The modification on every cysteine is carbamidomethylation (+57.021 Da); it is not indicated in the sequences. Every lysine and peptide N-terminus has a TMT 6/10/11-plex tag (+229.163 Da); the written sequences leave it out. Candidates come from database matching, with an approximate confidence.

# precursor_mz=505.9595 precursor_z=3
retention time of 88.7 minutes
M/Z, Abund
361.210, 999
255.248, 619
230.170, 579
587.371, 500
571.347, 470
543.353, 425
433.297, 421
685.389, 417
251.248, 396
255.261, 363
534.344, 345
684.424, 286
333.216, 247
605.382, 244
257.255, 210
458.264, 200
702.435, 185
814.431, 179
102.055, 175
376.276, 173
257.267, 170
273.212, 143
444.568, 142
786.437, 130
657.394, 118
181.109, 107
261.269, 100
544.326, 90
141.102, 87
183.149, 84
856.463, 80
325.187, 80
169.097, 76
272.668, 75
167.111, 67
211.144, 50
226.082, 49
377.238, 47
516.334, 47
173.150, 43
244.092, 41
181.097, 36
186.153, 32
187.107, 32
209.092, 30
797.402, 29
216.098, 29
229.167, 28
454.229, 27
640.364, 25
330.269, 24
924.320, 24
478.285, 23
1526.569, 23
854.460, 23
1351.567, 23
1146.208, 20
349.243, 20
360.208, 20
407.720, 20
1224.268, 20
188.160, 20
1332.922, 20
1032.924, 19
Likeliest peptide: MPINEPATGK
P(correct): 99%
Molecular formula: C61[13C]8H116N14[15N]2O19S; Calculated monoisotopic mass: 1514.8532 Da; Precursor mass error: +2.3 ppm; Cleavages seen: 9 of 9; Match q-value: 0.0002; Measured neutral mass: 1514.857 Da
Peak annotations:
361.210: b1
230.170: cleaved tag
587.371: y4-H2O
571.347: b3
543.353: a3
433.297: y2
685.389: b4
534.344: y3
684.424: y5-H2O
333.216: a1
605.382: y4
458.264: b2
702.435: y5
814.431: b5
102.055: immonium E
376.276: y1
786.437: a5
657.394: a4
141.102: int(PA-CO)
183.149: int(PI-CO)
325.187: int(PIN)
169.097: int(PA)
211.144: int(PI)
226.082: int(NE-H2O)
516.334: y3-H2O
244.092: int(NE)
797.402: b5-NH3
216.098: int(NE-CO)
454.229: int(PINE)

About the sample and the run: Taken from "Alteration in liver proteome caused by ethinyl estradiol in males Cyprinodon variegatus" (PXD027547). The material is from Cyprinodon variegatus. The sample: run type: fraction series; material: liver; sex: male; TMT mix: 5 ethinyl estradiol 100 ng/L pools and 5 solvent control (DMSO) pools; time: 7 days exposure. The digest was prepared with trypsin. MS used: LTQ Orbitrap Elite.